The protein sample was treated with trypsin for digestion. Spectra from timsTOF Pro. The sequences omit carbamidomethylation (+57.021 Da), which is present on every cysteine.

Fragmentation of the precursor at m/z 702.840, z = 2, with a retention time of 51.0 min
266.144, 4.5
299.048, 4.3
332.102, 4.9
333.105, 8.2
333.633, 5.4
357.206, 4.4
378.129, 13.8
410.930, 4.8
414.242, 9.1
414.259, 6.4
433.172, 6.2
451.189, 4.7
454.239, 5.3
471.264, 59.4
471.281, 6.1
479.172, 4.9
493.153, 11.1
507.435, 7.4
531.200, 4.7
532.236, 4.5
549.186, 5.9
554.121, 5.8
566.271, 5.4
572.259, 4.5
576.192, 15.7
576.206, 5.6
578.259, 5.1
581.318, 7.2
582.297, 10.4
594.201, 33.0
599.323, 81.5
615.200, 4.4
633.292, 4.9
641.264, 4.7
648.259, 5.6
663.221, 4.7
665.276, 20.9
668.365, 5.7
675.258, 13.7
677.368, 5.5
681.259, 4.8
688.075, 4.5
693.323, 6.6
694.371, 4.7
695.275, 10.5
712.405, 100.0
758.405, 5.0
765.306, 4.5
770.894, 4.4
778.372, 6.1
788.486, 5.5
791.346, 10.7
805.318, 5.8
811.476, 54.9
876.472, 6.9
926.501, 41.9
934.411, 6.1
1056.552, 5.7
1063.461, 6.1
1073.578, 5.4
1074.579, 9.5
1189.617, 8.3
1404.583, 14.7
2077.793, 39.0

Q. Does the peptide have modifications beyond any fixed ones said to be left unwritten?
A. No modification to report.

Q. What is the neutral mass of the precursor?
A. 1403.665 Da, where the mass equals 2 times (m/z − 1.00728).

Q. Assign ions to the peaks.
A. 332.102 b3, 378.129 int(DDF), 414.242 y4, 454.239 y5-NH3, 471.264 y5, 479.172 b4, 493.153 int(DDFD), 576.192 b5-H2O, 582.297 y6-NH3, 594.201 b5, 599.323 y6, 675.258 b6-H2O, 712.405 y7, 811.476 y8, 926.501 y9, 934.411 b8, 1056.552 y10-NH3, 1073.578 y10

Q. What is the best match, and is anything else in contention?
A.
- TDDFDVIQGPAAR (99%)